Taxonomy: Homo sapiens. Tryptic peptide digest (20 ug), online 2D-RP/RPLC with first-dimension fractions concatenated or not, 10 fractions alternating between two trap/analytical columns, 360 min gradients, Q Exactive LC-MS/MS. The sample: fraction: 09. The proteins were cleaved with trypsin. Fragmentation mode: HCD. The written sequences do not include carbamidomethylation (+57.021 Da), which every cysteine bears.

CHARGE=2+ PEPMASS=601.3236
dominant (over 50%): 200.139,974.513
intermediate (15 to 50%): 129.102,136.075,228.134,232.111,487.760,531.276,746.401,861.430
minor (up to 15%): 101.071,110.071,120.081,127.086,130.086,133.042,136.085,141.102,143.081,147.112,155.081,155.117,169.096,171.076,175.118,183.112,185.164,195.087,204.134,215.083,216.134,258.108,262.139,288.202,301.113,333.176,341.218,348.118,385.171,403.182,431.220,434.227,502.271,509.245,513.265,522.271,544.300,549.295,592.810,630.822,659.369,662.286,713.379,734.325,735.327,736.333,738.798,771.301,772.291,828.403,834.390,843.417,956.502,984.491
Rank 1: NILDSKPTAN[+0.9840]K 0.99
Modifications: deamidation on N10
Monoisotopic mass: 1200.6350 Da
Share of listed intensity explained: 70%
Protein match: Coronin-1C (CORO1C, Q9ULV4)
Residues: 408-418
Protein's organism: Homo sapiens
Neutral mass: 1200.633 Da
Stretches of unproven order: none
Peak identities: 200.14 (a2) | 974.51 (y9) | 531.28 (y5) | 861.43 (y8) | 228.13 (b2) | 746.40 (y7) | 129.10 (y1-H2O) | 487.76 (y9^2) | 147.11 (y1) | 341.22 (b3) | 592.81 (p-NH3^2) | 262.14 (y2) | 385.17 (int(PTAN[+0.9840])) | 130.09 (y1-NH3) | 216.13 (int(SK)) | 513.27 (y5-H2O) | 843.42 (y8-H2O) | 544.30 (y10^2) | 431.22 (y8^2) | 956.50 (y9-H2O) | 659.37 (y6) | 434.23 (y4) | 333.18 (y3)